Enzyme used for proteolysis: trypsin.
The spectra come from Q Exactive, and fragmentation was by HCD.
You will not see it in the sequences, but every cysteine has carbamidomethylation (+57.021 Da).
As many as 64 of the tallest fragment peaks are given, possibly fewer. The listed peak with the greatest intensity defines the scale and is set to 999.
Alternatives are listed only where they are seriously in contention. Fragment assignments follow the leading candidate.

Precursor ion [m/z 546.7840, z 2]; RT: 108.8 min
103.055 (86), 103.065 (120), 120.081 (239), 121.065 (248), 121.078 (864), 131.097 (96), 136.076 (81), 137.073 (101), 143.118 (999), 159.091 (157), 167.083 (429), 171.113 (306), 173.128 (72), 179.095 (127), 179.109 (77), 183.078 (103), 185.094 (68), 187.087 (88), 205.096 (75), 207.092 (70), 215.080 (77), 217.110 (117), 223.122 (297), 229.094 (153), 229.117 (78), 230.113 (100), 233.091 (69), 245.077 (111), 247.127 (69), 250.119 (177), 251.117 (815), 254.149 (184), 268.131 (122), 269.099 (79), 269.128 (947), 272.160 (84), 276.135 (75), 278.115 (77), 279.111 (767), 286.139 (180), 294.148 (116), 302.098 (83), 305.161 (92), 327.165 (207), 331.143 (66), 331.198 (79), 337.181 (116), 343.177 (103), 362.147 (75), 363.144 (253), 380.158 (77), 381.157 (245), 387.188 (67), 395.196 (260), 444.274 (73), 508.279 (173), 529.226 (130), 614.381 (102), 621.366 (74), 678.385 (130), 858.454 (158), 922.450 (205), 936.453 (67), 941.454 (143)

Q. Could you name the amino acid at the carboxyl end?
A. Lysine (K).

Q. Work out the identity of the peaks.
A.
ion	m/z
y2 +M(+15.99)K	294.148
y3 +T	395.196
y4 +L	508.279
y5 +I	621.366
y6 +G	678.385
y8 +DE	922.450
b2 +GL	171.113
b3 +D	286.139
y2-H2O	276.135
y3-CH4SO	331.198
y8-CH4SO	858.454
b3-H2O	268.131
a2	143.118
int(DEG)	302.098

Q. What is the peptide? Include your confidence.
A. GLDEGILTM(+15.99)K [99%]

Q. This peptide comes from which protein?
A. peptidylprolyl isomerase (LOC112280945, A0A7I4FPX0), residues 162 to 171.

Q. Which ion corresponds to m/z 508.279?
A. The peak at m/z 508.279 is the ion y4, which here means the last 4 residues (LTMK), charge 1+.

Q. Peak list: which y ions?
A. y2, y3, y4, y5, y6 and y8.